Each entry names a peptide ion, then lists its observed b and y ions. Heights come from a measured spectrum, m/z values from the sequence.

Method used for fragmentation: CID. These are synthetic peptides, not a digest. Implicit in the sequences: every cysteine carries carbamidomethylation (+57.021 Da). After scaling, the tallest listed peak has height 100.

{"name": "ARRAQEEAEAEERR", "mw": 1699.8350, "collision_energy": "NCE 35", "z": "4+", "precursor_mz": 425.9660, "mz_array": [166.114,175.119,192.627,228.146,230.635,287.479,292.175,295.156,304.826,330.493,331.220,356.696,384.247,395.196,430.715,439.872,455.284,456.736,460.263,491.906,495.236,509.582,521.257,543.940,556.776,559.757,589.305,621.297,623.787,659.305,660.342,685.818], "intensity_array": [22,17,5,3,83,2,2,2,6,1,79,11,1,5,16,2,2,24,2,9,22,10,100,2,16,9,2,59,2,4,1,18], "ion": ["y2^2","y1","b3^2","b2","y3^2","y7^3","b5^2","y4^2","b8^3","y8^3","y2","b6^2","b3","y6^2","y7^2","y11^3","b4","b8^2","y3","y12^3","y8^2","b13^3","b9^2","y13^3","b10^2","y9^2","y4","b11^2","y10^2","y11^2","y5","b12^2"]}

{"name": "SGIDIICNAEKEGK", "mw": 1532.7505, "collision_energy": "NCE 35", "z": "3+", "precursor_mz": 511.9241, "mz_array": [204.134,258.145,373.172,468.216,486.256,524.758,581.300,599.340,638.814,665.819,695.356,723.867], "intensity_array": [2,4,5,8,6,18,20,1,100,2,24,8], "ion": ["y2","b3","b4","y8^2","b5","y9^2","y10^2","b6","y11^2","b12^2","y12^2","y13^2"]}

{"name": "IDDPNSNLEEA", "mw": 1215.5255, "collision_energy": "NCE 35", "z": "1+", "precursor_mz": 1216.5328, "mz_array": [555.241,642.273,662.299,756.316,869.400,873.395,988.422,998.443,1103.449,1127.485], "intensity_array": [3,4,1,20,49,45,24,68,1,100], "ion": ["b5","b6","y6","b7","b8","y8","y9","b9","y10","b10"]}

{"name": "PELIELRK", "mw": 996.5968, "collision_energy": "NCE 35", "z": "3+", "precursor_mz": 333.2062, "mz_array": [147.113,208.653,227.103,273.174,303.214,340.187,386.258,416.298,426.253,450.779,453.271,545.341,582.313,658.425], "intensity_array": [13,100,32,4,14,19,73,34,28,51,19,26,16,6], "ion": ["y1","y3^2","b2","y4^2","y2","b3","y6^2","y3","b7^2","y7^2","b4","y4","b5","y5"]}

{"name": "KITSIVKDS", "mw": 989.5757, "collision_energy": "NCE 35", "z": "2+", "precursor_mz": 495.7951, "mz_array": [215.637,221.077,224.624,242.186,272.179,281.166,321.713,343.234,349.172,375.206,385.760,430.266,431.748,443.274,448.240,543.350,561.324,642.419,648.356,749.404,770.513,862.488], "intensity_array": [4,8,1,11,3,1,6,7,21,3,3,6,12,100,19,17,6,38,18,81,21,46], "ion": ["b4^2","y2","y4^2","b2","b5^2","y5^2","b6^2","b3","y3","y7^2","b7^2","b4","y8^2","b8^2","y4","b5","y5","b6","y6","y7","b7","y8"]}

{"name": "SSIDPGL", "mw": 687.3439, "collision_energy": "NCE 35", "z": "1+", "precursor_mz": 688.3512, "mz_array": [286.176,401.203,403.182,500.235,514.287,557.257], "intensity_array": [100,22,10,5,4,12], "ion": ["y3","y4","b4","b5","y5","b6"]}

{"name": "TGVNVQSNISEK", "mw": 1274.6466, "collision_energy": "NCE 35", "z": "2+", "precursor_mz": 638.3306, "mz_array": [258.145,276.155,339.177,363.187,372.188,403.206,452.740,471.256,476.271,509.762,559.296,587.807,590.314,599.315,677.346,686.347,800.390,805.405,904.473,913.474,1000.506,1018.516,1129.548], "intensity_array": [14,8,3,34,13,5,4,28,14,8,15,5,21,14,57,4,4,100,33,25,6,54,11], "ion": ["b3","y2","y6^2","y3","b4","y7^2","y8^2","b5","y4","y9^2","y10^2","y11^2","y5","b6","y6","b7","b8","y7","y8","b9","b10","y9","b11"]}

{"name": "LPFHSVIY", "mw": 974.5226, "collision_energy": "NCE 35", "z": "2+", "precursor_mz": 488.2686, "mz_array": [182.081,295.165,341.190,397.732,431.727,495.271,681.372,765.393,794.456,862.446], "intensity_array": [44,19,7,42,9,2,36,2,100,2], "ion": ["y1","y2","b6^2","b7^2","y7^2","b4","b6","y6","b7","y7"]}